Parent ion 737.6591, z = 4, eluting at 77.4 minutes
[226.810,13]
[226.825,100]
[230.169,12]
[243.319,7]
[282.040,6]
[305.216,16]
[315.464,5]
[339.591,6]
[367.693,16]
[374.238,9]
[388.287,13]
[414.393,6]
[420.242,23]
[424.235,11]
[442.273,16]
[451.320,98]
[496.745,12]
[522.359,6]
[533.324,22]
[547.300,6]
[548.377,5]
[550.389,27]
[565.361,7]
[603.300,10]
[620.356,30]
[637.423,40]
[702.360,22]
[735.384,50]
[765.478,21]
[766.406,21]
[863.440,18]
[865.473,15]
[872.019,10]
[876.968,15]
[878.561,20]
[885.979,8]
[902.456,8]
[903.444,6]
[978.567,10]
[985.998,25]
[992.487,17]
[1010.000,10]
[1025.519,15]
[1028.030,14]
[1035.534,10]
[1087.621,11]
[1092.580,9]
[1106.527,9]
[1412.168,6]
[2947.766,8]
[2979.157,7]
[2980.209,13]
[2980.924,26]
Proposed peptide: (tmtpro)-DISDQENVDK(tmtpro)W(diox)VLQSVK(tmtpro) 90%
Modified residues: a TMTpro tag on the N-terminus, a TMTpro tag on K10, dioxidation on W11 and a TMTpro tag on K17 | Formula: C111[13C]21H214N26[15N]6O42 | Backbone bonds with an ion: 15 of 16 | Observed mass: 2946.607 Da | Stretches of unproven order: D9-K10
Annotation:
* 305.216 = intact tag
* 374.238 = y(4)-H2O^2
* 420.242 = b(1)
* 451.320 = y(1)
* 533.324 = b(2)
* 550.389 = y(2)
* 620.356 = b(3)
* 637.423 = y(3)
* 735.384 = b(4)
* 765.478 = y(4)
* 766.406 = internal-DK(tmtpro)W(diox)
* 863.440 = b(5)
* 865.473 = internal-VDK(tmtpro)W(diox)
* 872.019 = y(9)^2
* 876.968 = b(10)^2
* 878.561 = y(5)
* 978.567 = y(11)^2
* 985.998 = b(11)^2
* 992.487 = b(6)
* 1035.534 = b(12)^2
* 1106.527 = b(7)

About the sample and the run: The digest was prepared with trypsin. Measurements were performed with Orbitrap Fusion Lumos as the instrument.